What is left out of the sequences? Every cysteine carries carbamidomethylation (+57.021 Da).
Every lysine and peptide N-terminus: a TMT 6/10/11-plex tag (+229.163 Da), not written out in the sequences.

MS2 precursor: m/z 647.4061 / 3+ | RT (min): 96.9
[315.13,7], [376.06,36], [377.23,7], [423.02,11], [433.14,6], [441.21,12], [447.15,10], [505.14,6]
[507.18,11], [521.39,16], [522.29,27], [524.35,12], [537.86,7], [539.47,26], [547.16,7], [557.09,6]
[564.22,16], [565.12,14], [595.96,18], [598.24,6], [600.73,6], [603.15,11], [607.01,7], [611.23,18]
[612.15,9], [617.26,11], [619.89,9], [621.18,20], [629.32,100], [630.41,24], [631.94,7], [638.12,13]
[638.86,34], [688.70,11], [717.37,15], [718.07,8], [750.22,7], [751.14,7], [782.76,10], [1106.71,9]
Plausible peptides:
#1 APVLVALALIEGGMK (90%)
Modifications: only the fixed ones; Monoisotopic mass: 1939.1946 Da; Share of listed intensity explained: 37%; Bonds covered: 7 of 14; Protein's organism: Homo sapiens; Observed mass: 1939.196 Da
Peak assignments:
376.06  y1
539.47  b9(2+)
621.18  y4
595.96  b10(2+)
564.22  y3
717.37  b13(2+)
524.35  y8(2+)
507.18  y2
603.15  y4-H2O
688.70  b12(2+)
782.76  b14(2+)
447.15  b7(2+)
547.16  y3-NH3
750.22  y5
377.23  y1 M+1

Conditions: The analysed material came from Homo sapiens. The protein sample was treated with trypsin for digestion. Fragmented using CID. Fragments were measured at unit resolution, so match them within 0.5 m/z.